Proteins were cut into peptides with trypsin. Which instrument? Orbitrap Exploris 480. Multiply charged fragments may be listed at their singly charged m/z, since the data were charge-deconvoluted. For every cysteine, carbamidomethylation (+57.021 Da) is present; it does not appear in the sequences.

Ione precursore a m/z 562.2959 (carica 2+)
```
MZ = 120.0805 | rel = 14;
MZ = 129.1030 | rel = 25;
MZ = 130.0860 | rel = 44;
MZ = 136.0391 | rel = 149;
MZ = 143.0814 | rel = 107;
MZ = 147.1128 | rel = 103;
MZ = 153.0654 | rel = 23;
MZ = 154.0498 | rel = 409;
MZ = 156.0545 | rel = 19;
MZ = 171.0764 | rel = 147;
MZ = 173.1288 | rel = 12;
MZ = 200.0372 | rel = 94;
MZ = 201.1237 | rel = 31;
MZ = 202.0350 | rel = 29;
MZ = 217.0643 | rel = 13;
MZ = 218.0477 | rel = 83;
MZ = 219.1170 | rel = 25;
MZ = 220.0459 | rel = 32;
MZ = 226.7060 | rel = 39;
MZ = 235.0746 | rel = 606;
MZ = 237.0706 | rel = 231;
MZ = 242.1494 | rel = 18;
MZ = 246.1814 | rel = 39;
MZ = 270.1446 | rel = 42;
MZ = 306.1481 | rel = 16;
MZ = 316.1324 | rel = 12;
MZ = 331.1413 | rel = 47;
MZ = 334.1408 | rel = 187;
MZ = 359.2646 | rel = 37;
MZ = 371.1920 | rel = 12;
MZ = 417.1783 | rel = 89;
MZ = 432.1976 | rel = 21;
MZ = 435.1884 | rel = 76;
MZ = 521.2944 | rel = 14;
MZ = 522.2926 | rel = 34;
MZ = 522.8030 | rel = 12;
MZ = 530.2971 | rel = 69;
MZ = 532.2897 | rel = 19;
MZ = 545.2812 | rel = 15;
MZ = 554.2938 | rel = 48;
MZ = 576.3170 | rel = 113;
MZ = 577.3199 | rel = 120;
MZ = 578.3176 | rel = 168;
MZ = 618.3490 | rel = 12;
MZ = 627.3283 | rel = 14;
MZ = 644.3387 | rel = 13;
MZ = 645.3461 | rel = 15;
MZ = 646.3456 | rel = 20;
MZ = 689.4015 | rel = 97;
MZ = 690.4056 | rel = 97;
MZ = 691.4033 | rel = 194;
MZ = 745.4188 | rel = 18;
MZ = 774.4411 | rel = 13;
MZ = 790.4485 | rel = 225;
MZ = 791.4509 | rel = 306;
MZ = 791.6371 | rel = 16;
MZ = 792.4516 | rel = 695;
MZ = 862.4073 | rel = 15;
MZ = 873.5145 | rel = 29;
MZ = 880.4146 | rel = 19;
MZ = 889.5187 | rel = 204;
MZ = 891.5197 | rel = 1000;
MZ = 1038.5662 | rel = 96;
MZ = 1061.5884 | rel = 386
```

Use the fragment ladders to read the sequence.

The uncharged mass of the precursor at m/z 562.2959 (2+) is 1122.577 Da.

Take water plus a proton (19.018) as the start and read the y series from the C-terminus:
y1 147.1128: +128.0950 = K
y2 246.1814: +99.0686 = V
y3 359.2646: +113.0832 = L/I
y5 576.3170: +217.0524 = maybe C(+57.02) + G; order not shown
y6 689.4015: +113.0845 = L/I
y7 790.4485: +101.0470 = T
y8 889.5187: +99.0702 = V
Remainder from the last y ion to MH+: 234.07 = maybe M(+15.99) + S; order not shown

For the b series, read from the N-terminus and start from a proton (1.007):
b2 235.0746: +234.0673 = maybe M(+15.99) + S; order not shown
b3 334.1408: +99.0662 = V
b4 435.1884: +101.0476 = T

So far the sequence reads {234.0673}VTL{217.0524}LVK, with masses in place of the unread parts. I and L are not distinguished.

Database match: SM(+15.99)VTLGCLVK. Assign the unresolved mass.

SM(+15.99) weighs 234.067, for the gap of 234.0673.
GC(+57.02) weighs 217.052, for the gap of 217.0524.
Whole peptide: calculated 1122.578 Da, measured 1122.577.

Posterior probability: 99%
Annotated peaks: 129.1030 [y(1)-H2O], 130.0860 [y(1)-NH3], 147.1128 [y(1)], 171.0764 [b(2)-CH4SO], 217.0643 [b(2)-H2O], 235.0746 [b(2)], 246.1814 [y(2)], 270.1446 [b(3)-CH4SO], 306.1481 [a(3)], 316.1324 [b(3)-H2O], 331.1413 [int LGC], 334.1408 [b(3)], 359.2646 [y(3)], 371.1920 [b(4)-CH4SO], 417.1783 [b(4)-H2O], 435.1884 [b(4)], 530.2971 [prec-CH4SO(2+)], 576.3170 [y(5)], 689.4015 [y(6)], 790.4485 [y(7)], 889.5187 [y(8)]